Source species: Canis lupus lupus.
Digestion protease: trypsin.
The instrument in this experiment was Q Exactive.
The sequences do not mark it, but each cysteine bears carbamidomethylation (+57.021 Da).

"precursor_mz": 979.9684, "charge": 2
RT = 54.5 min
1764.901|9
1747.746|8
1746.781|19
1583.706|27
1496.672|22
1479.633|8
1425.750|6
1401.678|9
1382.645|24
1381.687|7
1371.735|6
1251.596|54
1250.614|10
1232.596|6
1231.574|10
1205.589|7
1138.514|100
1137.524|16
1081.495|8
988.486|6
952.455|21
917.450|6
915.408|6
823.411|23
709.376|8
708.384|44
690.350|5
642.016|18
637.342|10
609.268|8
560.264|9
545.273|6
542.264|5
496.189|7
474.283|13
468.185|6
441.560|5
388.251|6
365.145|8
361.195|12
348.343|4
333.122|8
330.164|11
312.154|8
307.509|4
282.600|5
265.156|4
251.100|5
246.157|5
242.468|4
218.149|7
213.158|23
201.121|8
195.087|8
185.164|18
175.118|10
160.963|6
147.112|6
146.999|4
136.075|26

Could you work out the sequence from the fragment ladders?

The precursor has m/z 979.9684 and charge 2+, which gives a neutral mass of 1957.922 Da.

y series, C-terminal end first, starting from the mass of water plus a proton (19.018):
y1 175.118: +156.100 = R
y2 361.195: +186.077 = W
y3 474.283: +113.088 = L/I
y4 637.342: +163.059 = Y
y5 708.384: +71.042 = A
y6 823.411: +115.027 = possibly D
y7 952.455: +129.044 = E
y8 1081.495: +129.040 = E
y9 1138.514: +57.019 = G
y10 1251.596: +113.082 = L/I
y11 1382.645: +131.049 = M
y12 1496.672: +114.027 = N
y13 1583.706: +87.034 = S
y14 1746.781: +163.075 = Y
Subtracting the last y ion from MH+: 212.15 = a gap (could be L/I + V, in either order)

Partial sequence: [gap 212.15]YSNMLGEE[gap 115.027]AYLWR. Leu and Ile weigh the same, so both are written L.

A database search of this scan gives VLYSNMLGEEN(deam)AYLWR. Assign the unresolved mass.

VL accounts for the 212.15 gap (calc. 212.152).
N(deam) accounts for the 115.027 gap (calc. 115.027).
Peptide mass: 1957.924 Da (calculated).

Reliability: 98%
Matched peaks: 175.118: y1+ | 361.195: y2+ | 474.283: y3+ | 637.342: y4+ | 708.384: y5+ | 823.411: y6+ | 952.455: y7+ | 1081.495: y8+ | 1138.514: y9+ | 1251.596: y10+ | 1382.645: y11+ | 1496.672: y12+ | 1583.706: y13+ | 1746.781: y14+ | 213.158: b2+ | 1479.633: y12-NH3+ | 560.264: b5-NH3+ | 185.164: a2+ | 251.100: int. YS | 333.122: int. SNM | 365.145: int. YSN | 496.189: int. YSNM | 136.075: imm. Y